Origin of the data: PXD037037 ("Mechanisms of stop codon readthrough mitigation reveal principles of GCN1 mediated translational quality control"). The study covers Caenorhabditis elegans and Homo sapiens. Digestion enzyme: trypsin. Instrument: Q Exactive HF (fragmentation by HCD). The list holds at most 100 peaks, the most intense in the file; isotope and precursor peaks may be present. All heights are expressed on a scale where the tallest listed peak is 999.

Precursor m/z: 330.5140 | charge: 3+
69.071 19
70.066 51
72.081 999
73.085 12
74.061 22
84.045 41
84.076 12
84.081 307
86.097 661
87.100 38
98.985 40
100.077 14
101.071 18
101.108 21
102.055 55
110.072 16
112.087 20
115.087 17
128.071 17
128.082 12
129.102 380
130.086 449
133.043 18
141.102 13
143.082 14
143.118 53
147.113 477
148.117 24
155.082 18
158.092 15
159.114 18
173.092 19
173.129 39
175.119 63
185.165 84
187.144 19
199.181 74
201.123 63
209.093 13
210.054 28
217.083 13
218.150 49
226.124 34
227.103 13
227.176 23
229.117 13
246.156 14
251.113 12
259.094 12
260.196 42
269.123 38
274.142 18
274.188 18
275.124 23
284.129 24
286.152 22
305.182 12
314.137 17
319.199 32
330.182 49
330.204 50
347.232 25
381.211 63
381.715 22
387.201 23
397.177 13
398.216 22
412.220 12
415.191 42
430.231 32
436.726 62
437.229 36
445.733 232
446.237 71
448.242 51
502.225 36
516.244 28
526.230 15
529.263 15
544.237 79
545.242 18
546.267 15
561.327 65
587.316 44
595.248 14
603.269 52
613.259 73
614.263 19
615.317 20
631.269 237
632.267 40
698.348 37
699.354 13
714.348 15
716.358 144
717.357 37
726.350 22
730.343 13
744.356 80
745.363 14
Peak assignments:
72.081,immonium V
73.085,immonium V 13C
74.061,y1^2
84.045,immonium E-H2O
84.081,immonium K-NH3
86.097,immonium L/I
87.100,immonium L/I 13C
101.108,immonium K
102.055,immonium E
112.087,immonium R-NH3
129.102,y1-H2O
130.086,y1-NH3
147.113,y1
148.117,y1 13C
201.123,a2
217.083,internal ES
229.117,b2
259.094,internal EE
260.196,y2
286.152,internal ER
347.232,y3
381.211,y6^2
381.715,y6^2 13C
415.191,internal ERE
436.726,y7-H2O^2
437.229,y7-H2O^2 13C
445.733,y7^2
446.237,y7^2 13C
502.225,internal REES
544.237,internal EREE
545.242,internal EREE 13C
730.343,b6
Candidate sequences:
* VEREESIK | 99%
Molecular formula: C41H72N12O16
Calculated monoisotopic mass: 988.5189 Da
Precursor mass error: +1.3 ppm
Cleavages seen: 5 of 7
Source protein: Large ribosomal subunit protein uL5B (rpl-11.2, Q19162)
Measured neutral mass: 988.520 Da
Order not shown by the fragments: R3-E5